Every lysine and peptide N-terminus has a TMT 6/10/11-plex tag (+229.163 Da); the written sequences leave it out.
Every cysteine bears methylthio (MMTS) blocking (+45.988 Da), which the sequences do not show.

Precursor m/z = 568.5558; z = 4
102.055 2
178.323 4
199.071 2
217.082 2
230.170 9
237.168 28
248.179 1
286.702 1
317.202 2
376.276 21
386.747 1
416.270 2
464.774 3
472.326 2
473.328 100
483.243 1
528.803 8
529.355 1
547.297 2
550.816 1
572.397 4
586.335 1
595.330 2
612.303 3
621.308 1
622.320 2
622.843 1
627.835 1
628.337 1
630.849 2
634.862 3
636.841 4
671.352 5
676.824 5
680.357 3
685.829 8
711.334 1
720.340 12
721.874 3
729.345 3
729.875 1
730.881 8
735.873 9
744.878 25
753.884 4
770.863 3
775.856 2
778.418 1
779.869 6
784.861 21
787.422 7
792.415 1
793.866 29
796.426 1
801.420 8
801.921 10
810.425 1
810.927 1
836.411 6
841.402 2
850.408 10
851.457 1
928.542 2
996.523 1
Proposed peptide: SVISRSS[Phospho]QSESEIVPK (0.50); SVISRS[Phospho]SQSESEIVPK (0.45); SVIS[Phospho]RSSQSESEIVPK (0.05)
The doubt is over which residue is modified.
Protein match: HBS1-like protein (Hbs1l, Q69ZS7)
Taxon: Mus musculus
Neutral mass: 2270.194 Da
Identified fragments for the leading candidate:
ion	m/z
E immonium	102.055
internal SE-H2O	199.071
internal SE	217.082
cleaved tag	230.170
y2++	237.168
y3++	286.702
b1	317.202
y1	376.276
b5++	386.747
b2	416.270
b7-H3PO4++	464.774
y2	473.328
b8-H3PO4++	528.803
b3	529.355
y3	572.397
b9-H2O++	612.303
b9++	621.308
b10-H3PO4++	636.841
b10-H2O++	676.824
b11-H3PO4++	680.357
b10++	685.829
b11-H2O++	720.340
b11++	729.345
b12-H3PO4++	744.878
b12-H2O++	784.861
b12++	793.866
b13-H3PO4++	801.420
b13-H3PO4++ M+1	801.921
b13-H2O++	841.402
b13++	850.408
b7-H3PO4	928.542

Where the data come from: Organism: Mus musculus. Digestion of the proteins employed trypsin. Data were collected on Orbitrap Fusion Lumos.